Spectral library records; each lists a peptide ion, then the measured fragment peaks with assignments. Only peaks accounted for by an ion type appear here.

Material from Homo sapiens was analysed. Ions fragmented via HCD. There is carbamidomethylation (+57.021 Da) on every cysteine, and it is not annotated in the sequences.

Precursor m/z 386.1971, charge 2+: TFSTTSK
120.0808 16 immonium F
129.1021 7 y1-H2O
130.0861 4 y1-NH3
147.1123 6 y1
171.0760 2 ST-H2O internal
189.0865 3 ST internal
216.1339 4 y2-H2O
221.1280 100 a2
234.1442 14 y2
249.1229 10 b2
335.1917 15 y3
335.6735 1 y6^2
377.1919 2 p-H2O^2
436.2399 8 y4
505.2612 8 y5-H2O
523.2714 74 y5
652.3298 3 y6-H2O
670.3405 13 y6
Assignment confidence: firm, 99%

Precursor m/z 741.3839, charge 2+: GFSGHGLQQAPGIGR
110.0710 10 immonium H
120.0803 4 immonium F
175.1184 10 y1
177.1019 9 a2
195.0875 10 GH internal
205.0965 5 b2
215.1131 2 y2-NH3
232.1400 22 y2
242.1494 5 LQ internal
339.1402 4 SGHG internal
402.2433 5 y4
458.2159 37 a5
468.2016 4 b5-H2O
482.2724 4 y5-NH3
486.2081 33 b5
499.2989 93 y5
515.2391 3 a6
525.2207 3 b6-H2O
543.2309 16 b6
558.7980 3 y11-NH3^2
567.3164 30 y11^2
570.3368 37 y6
595.8224 12 y12^2
628.3194 11 a7
630.3348 4 y13-H2O^2
638.3074 5 b7-H2O
639.3442 22 y13^2
656.3165 23 b7
681.3713 4 y7-NH3
698.3959 26 y7
732.3798 35 p-H2O^2
732.8773 53 p-NH3^2
784.3704 12 b8
809.4299 9 y8-NH3
826.4495 39 y8
912.4317 16 b9
939.5286 26 y9
979.5244 8 y10-NH3
983.4683 32 b10
996.5565 100 y10
1133.6178 6 y11
1250.6178 4 b13
Assignment confidence: firm, 99%